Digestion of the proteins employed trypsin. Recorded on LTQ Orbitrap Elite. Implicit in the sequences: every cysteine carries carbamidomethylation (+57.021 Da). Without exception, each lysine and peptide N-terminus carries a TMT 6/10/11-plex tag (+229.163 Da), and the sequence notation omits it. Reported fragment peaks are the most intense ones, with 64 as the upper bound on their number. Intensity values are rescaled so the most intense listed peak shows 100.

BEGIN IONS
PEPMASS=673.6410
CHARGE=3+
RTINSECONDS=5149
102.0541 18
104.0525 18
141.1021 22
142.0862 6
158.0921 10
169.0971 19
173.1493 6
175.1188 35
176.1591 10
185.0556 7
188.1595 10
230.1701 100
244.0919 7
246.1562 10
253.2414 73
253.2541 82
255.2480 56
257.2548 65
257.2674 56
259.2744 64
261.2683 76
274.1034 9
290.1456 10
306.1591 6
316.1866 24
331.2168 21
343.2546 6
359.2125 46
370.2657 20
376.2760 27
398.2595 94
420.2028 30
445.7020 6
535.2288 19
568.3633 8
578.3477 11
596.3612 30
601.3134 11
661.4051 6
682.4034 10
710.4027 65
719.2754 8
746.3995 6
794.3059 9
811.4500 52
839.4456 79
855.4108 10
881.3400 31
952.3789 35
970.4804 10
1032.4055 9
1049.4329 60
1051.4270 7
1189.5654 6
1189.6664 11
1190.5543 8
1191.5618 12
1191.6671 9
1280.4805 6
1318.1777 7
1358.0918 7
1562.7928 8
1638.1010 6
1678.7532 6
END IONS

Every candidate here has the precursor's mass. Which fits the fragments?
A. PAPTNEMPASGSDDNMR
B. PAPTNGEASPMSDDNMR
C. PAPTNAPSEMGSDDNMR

A fits best. b and y ions with a match: 13 for A, 7 for B and 8 for C.

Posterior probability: 0.99
Peak annotations: 102.0541 = immonium E | 104.0525 = immonium M | 158.0921 = y1-NH3 | 175.1188 = y1 | 230.1701 = tag ion | 306.1591 = y2 | 370.2657 = a2 | 398.2595 = b2 | 420.2028 = y3 | 535.2288 = y4 | 568.3633 = a4 | 578.3477 = b4-H2O | 596.3612 = b4 | 682.4034 = a5 | 710.4027 = b5 | 719.2754 = y6-H2O | 794.3059 = y7 | 811.4500 = a6 | 839.4456 = b6 | 881.3400 = y8 | 952.3789 = y9 | 970.4804 = b7 | 1032.4055 = y10-NH3 | 1049.4329 = y10